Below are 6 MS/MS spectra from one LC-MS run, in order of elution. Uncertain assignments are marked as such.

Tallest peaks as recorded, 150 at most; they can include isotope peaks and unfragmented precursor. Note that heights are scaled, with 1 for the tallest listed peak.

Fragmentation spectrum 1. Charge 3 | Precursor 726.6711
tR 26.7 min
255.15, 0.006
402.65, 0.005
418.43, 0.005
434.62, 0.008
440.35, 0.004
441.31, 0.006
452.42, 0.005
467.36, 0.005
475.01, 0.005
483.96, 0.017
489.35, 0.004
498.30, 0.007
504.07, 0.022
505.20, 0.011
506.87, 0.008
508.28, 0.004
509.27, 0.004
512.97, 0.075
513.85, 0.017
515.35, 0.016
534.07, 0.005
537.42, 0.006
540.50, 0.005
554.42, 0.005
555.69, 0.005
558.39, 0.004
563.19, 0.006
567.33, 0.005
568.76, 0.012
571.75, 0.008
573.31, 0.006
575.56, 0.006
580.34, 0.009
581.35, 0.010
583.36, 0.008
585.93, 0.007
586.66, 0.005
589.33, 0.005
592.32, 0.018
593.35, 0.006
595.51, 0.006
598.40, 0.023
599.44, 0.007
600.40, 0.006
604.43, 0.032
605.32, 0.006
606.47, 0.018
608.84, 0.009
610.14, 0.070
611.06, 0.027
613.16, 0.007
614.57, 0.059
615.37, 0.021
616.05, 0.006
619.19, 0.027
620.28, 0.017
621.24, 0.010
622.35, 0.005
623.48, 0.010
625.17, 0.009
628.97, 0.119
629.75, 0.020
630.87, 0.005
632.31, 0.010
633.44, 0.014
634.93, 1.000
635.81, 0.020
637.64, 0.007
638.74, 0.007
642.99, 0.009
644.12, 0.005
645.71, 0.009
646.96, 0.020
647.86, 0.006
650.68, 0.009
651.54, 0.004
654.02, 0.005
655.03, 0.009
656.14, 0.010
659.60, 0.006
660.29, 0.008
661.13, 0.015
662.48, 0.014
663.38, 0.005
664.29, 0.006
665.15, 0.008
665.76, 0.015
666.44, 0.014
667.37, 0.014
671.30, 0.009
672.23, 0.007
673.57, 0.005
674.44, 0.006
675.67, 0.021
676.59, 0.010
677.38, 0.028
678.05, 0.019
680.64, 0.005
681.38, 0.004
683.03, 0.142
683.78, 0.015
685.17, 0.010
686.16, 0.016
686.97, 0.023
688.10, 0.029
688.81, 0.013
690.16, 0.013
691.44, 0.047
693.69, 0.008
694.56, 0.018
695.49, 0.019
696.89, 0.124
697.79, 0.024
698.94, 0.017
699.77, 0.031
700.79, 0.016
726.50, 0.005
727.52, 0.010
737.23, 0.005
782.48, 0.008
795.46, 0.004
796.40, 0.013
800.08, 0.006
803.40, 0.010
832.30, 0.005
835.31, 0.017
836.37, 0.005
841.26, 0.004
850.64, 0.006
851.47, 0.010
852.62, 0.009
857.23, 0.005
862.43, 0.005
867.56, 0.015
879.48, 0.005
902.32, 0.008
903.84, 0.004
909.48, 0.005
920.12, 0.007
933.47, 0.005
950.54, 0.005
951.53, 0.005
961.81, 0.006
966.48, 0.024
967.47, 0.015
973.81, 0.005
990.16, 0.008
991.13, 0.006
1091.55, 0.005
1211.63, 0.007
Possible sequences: not identified

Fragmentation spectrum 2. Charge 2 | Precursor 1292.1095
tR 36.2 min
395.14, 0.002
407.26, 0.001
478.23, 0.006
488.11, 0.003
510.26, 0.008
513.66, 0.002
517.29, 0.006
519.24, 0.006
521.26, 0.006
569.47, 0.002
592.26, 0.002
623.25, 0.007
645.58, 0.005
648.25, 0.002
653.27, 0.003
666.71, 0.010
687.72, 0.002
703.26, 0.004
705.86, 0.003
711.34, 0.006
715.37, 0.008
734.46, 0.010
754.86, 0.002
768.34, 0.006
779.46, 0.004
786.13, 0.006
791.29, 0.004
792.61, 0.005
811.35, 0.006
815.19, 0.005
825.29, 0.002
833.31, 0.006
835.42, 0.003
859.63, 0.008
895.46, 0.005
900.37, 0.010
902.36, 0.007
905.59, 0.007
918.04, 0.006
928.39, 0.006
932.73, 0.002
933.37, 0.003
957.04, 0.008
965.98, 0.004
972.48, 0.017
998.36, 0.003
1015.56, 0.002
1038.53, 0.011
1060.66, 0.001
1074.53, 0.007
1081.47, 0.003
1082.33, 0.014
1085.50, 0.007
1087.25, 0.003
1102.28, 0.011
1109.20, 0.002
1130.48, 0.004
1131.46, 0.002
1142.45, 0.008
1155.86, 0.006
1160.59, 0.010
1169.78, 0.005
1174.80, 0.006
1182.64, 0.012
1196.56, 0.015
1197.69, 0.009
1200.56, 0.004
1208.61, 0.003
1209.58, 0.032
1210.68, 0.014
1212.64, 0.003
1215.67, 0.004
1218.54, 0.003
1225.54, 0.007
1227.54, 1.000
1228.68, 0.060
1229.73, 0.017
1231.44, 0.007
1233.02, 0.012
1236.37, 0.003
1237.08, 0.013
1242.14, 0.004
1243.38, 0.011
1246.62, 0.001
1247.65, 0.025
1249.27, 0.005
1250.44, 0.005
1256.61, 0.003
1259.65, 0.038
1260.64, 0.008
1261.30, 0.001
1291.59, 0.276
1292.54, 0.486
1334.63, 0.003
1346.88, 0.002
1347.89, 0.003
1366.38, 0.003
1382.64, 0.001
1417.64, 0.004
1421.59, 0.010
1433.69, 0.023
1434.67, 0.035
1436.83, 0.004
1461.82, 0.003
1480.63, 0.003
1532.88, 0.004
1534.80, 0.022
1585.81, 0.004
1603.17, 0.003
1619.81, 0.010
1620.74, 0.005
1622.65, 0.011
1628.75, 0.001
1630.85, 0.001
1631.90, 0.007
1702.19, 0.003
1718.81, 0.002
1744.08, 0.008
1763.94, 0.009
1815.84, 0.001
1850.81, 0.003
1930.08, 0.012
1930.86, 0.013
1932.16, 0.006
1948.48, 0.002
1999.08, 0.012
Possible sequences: none found

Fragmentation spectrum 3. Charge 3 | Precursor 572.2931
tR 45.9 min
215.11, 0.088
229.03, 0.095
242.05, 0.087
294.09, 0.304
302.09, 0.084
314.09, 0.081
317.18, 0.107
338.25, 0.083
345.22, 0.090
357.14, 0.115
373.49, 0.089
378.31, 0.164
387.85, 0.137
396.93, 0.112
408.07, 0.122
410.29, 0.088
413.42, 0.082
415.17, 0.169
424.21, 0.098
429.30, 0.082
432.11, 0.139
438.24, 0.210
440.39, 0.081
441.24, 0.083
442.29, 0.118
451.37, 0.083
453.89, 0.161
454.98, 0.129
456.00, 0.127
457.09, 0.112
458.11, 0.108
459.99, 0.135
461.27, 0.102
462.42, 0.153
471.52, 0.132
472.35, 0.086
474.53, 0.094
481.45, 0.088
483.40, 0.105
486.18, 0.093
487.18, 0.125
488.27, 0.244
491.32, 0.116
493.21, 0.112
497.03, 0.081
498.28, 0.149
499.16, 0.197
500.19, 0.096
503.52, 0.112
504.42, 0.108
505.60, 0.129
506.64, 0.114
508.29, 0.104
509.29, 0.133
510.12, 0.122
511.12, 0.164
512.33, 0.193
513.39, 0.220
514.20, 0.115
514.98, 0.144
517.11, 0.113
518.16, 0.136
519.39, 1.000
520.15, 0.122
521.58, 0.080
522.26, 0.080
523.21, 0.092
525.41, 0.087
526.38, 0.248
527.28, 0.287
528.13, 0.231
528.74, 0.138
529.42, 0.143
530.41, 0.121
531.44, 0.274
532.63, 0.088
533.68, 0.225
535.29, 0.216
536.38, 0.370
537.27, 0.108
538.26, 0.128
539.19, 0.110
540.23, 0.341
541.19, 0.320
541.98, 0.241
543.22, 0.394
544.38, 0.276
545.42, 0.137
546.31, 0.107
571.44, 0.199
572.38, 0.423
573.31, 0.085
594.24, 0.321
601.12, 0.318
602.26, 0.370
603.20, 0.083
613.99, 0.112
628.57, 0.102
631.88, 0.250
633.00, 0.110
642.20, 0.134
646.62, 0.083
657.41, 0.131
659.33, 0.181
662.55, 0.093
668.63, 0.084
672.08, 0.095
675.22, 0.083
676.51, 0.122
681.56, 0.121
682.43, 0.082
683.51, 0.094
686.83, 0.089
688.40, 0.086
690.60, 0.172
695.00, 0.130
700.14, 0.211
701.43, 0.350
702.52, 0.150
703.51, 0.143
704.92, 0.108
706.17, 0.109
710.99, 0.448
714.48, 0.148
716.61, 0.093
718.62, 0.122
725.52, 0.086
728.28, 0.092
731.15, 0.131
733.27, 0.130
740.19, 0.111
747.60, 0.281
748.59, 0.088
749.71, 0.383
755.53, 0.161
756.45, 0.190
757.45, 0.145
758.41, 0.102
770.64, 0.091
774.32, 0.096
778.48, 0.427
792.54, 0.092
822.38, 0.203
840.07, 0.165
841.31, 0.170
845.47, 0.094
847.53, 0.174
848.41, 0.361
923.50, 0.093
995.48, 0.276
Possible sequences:
1. HVELDPTTYQVDLGK | more likely than not, 80%
2. none of these | less likely, 20%
Fragment ions: y3 (317.18); y4 (432.11); y5 (531.44); y6 (659.33); y7 (822.38); y8 (923.50); y8^2 (462.42); b5 (594.24); b7^2 (396.93); y5 M+1 (532.63)

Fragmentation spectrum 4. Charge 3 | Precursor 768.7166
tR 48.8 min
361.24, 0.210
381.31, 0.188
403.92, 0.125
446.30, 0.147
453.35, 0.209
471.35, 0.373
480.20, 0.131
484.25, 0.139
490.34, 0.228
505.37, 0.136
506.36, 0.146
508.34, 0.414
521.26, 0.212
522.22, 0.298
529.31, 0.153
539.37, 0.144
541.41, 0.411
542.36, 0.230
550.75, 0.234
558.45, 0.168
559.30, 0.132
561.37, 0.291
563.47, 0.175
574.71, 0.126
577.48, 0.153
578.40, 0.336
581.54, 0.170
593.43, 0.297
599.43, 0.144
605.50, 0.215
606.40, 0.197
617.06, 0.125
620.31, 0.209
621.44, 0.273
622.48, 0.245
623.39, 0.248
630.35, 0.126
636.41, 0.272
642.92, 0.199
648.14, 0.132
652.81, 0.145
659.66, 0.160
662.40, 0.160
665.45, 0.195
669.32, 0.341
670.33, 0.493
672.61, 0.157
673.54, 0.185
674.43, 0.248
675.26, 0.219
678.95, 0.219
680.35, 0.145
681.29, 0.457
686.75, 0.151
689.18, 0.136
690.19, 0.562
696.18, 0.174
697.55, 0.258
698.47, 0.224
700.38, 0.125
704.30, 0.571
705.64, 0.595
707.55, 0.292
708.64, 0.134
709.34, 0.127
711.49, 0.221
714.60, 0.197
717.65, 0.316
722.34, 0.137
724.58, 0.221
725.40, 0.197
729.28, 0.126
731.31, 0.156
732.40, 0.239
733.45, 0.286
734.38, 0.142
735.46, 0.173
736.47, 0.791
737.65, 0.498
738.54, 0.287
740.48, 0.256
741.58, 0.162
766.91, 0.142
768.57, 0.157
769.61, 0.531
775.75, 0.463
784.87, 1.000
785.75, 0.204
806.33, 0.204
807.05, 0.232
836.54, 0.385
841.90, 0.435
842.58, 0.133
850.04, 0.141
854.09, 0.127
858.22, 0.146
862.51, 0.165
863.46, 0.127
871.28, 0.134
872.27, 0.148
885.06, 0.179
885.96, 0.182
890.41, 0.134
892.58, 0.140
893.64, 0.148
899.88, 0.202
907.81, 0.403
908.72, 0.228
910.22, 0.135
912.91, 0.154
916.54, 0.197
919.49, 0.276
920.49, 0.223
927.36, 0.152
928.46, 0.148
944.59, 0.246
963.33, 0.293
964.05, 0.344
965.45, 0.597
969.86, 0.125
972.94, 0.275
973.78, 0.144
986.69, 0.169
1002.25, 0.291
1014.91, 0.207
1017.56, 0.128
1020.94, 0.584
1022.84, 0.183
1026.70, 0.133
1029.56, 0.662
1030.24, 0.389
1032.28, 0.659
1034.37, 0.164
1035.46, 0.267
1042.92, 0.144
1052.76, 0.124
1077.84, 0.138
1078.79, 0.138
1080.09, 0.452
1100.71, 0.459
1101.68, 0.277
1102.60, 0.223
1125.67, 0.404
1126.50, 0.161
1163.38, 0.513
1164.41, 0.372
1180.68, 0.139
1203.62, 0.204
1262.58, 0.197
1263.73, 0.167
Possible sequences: not identified

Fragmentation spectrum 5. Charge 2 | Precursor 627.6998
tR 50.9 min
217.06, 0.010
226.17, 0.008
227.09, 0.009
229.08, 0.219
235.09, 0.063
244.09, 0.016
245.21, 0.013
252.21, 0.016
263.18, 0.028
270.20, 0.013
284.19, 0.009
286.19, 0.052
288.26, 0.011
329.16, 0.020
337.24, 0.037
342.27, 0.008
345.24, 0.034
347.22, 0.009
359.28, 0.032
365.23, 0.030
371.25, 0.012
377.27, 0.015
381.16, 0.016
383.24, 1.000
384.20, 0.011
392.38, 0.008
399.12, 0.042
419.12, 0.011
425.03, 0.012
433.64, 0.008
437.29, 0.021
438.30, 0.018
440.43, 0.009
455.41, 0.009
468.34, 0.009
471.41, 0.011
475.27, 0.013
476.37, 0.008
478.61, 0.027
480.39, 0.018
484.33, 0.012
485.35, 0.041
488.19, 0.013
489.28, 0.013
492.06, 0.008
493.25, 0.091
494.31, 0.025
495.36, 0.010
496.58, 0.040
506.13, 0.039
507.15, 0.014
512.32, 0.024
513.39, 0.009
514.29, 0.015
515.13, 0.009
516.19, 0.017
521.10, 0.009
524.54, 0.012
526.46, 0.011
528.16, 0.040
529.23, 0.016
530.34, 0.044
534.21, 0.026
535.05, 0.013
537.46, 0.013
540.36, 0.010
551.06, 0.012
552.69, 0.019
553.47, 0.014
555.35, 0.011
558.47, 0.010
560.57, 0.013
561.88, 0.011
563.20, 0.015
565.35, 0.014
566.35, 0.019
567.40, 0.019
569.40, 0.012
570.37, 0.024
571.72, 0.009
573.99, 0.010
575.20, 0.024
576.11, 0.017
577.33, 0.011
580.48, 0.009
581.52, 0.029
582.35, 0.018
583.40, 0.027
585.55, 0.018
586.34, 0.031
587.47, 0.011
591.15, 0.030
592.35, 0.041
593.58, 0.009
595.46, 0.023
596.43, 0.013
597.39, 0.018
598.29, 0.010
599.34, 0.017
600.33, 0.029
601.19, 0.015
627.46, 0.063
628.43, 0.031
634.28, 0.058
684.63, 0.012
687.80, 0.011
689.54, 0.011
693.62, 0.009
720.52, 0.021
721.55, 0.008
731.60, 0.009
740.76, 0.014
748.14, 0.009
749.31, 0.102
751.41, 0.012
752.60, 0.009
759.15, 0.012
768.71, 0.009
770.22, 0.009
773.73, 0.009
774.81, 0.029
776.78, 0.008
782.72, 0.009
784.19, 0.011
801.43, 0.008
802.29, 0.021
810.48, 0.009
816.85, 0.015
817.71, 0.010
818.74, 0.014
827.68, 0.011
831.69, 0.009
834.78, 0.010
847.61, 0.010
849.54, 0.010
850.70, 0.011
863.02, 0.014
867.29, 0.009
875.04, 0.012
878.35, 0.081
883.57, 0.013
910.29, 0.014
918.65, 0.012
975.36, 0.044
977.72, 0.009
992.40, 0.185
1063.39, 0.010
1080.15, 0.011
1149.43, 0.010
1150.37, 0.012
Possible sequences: unidentified

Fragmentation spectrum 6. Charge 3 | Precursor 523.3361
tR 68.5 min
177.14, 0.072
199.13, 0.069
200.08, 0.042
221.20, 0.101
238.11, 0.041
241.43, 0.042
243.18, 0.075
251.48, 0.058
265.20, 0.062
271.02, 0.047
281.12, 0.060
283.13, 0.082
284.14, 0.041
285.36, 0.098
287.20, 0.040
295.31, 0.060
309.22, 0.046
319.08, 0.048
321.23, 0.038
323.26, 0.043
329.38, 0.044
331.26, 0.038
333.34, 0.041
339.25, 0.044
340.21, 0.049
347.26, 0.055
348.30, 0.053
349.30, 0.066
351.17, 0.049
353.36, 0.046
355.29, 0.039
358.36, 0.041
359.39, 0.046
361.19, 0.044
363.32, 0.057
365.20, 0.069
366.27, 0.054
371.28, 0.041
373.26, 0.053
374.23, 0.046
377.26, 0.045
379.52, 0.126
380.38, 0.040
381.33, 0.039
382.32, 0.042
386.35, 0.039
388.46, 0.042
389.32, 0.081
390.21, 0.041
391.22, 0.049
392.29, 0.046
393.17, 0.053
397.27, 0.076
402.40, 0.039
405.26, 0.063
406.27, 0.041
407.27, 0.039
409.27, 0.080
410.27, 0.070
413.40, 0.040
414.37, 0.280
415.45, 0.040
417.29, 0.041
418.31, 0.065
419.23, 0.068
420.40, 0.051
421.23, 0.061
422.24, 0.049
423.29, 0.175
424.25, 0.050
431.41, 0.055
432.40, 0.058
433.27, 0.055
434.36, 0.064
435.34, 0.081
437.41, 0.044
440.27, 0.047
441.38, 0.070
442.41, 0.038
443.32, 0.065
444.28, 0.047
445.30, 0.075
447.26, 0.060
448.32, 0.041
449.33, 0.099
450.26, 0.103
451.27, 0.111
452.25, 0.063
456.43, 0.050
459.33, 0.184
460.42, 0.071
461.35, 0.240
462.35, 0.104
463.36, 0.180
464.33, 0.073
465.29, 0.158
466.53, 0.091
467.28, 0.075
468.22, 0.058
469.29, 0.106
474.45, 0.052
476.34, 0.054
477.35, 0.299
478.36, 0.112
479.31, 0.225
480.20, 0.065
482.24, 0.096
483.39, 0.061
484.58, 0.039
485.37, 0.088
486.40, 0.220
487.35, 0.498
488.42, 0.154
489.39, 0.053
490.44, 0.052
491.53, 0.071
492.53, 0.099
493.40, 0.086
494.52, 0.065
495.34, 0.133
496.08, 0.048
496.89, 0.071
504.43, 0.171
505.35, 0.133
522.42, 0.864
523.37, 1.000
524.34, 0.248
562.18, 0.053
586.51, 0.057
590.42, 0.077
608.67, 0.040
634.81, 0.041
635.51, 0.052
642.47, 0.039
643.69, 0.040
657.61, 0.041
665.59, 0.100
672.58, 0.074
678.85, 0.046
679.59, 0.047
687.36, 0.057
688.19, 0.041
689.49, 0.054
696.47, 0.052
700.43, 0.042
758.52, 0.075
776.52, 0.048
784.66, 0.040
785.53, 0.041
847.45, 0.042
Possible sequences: not identified

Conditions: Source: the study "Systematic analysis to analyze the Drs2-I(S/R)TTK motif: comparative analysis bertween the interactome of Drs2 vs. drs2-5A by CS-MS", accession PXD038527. Source organism: Saccharomyces cerevisiae. The study examines which proteins bind the ISTTK motif in the N-terminal tail of the yeast flippase Drs2. GFP pull-downs after in vivo DSSO crosslinking compare the interactome of Drs2-GFP with that of the drs2-5A-GFP mutant (ISTTK replaced by AAAAA). Recorded for this sample: material: cells; treatment: DSSO crosslinking 2.5 mM; extract: GFP-Trap pull-down. Cleaved with trypsin. Fragmentation by CID; spectra measured on LTQ Orbitrap Velos. Fragment tolerance: 0.5 m/z.